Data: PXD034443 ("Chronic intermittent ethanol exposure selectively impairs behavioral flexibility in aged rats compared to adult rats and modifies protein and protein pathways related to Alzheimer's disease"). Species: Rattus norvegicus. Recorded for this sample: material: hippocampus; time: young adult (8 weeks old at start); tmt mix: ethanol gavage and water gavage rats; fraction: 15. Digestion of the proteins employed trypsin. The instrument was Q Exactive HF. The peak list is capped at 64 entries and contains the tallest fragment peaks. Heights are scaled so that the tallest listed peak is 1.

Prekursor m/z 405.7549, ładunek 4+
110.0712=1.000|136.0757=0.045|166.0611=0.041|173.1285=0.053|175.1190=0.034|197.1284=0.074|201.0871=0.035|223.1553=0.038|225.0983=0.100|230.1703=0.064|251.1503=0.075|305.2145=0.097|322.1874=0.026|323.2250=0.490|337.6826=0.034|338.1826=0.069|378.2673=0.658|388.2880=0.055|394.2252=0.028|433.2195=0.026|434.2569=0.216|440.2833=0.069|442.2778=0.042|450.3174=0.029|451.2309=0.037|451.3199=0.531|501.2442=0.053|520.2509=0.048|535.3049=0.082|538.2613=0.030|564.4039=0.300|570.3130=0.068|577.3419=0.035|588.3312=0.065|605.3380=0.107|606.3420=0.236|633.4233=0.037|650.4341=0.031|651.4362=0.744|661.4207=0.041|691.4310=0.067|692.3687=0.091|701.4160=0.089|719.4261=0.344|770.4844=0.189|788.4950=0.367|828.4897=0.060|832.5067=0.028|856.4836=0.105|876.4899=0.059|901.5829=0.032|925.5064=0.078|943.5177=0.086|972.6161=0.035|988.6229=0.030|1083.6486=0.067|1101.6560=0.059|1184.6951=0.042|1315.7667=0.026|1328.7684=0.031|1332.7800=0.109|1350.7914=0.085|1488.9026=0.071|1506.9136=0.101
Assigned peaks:
  110.0712 immonium H
  201.0871 internal EA
  223.1553 internal LH-CO
  225.0983 internal HS
  251.1503 internal LH
  305.2145 cleaved tag
  322.1874 internal ALH
  338.1826 internal LHS
  451.2309 internal EALH
  451.3199 y1
  564.4039 y2
  633.4233 y3-H2O
  651.4362 y3
  691.4310 a4
  701.4160 b4-H2O
  719.4261 b4
  770.4844 y4-H2O
  788.4950 y4
  832.5067 b5
  901.5829 y5
  972.6161 y6
  1083.6486 y7-H2O
  1101.6560 y7
  1184.6951 y8-H2O
Putative peptide: [+304.2071]-ITEALHSIK[+304.2071] - firm, 99%
Modifications: a TMTpro tag on the N-terminus and a TMTpro tag on K9 | Molecular formula: C61[13C]14H128N14[15N]4O20 | Share of listed intensity explained: 54% | Backbone bonds with an ion: 7 of 8 | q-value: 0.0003 | Source protein: Carbonic anhydrase 2 (Ca2, P27139) | Protein positions: 159-167 | Taxon: Rattus norvegicus | Residues the ladder does not order: I1-T2